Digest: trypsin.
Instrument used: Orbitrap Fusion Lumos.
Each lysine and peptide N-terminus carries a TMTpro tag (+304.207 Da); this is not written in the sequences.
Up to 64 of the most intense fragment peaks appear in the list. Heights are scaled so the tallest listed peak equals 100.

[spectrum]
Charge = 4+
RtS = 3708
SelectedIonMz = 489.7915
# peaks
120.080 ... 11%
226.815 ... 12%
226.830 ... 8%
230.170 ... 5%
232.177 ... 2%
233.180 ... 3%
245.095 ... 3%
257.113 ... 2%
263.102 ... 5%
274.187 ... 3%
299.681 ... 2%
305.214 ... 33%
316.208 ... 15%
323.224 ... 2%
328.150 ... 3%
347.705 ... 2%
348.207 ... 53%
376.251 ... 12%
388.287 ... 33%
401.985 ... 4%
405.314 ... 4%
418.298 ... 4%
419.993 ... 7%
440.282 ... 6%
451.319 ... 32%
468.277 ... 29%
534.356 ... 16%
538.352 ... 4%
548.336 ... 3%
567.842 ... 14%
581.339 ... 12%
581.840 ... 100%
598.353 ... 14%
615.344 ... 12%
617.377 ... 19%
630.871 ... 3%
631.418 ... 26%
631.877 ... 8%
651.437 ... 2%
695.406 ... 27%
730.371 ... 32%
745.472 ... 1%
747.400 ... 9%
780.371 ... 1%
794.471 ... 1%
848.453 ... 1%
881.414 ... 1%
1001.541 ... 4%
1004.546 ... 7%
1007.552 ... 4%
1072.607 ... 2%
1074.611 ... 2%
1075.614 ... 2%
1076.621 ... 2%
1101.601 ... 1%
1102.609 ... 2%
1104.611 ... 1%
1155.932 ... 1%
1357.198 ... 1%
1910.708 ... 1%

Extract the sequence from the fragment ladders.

Charge 4+ and m/z 489.7915 put the neutral mass of the precursor at 1955.137 Da.

Stepping through the y ions from the C-terminus, beginning from water plus a proton (19.018):
y1 451.319: +432.301 = K(+304.21)
y2 598.353: +147.034 = M(+15.99)
y3 695.406: +97.053 = P
y4 794.471: +99.065 = V
Gap between the last y ion and the whole peptide (MH+): 1161.67 = a gap, left open

b series, N-terminal residue first, counted from a proton (1.007):
b1 468.277: +467.270 = Y with the terminal +304.21
b2 615.344: +147.067 = F
b3 730.371: +115.027 = D

Across the two ladders, b 730.371 to the complement of y 794.471: 432.31 = K(+304.21)

The sequence assigned to this spectrum is YFDKVPM[+15.9949]K, and its computed mass is 1955.137 Da.

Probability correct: 0.99
Assigned peaks: 581.840 (b4^2+); 348.207 (y3^2+); 305.214 (intact tag); 451.319 (y1); 730.371 (b3); 468.277 (b1); 695.406 (y3); 534.356 (y2-CH4SO); 316.208 (y3-CH4SO^2+); 598.353 (y2); 615.344 (b2); 120.080 (immonium F); 440.282 (a1); 263.102 (internal FD); 548.336 (internal DK); 245.095 (internal PM[+15.9949]); 299.681 (y2^2+); 794.471 (y4)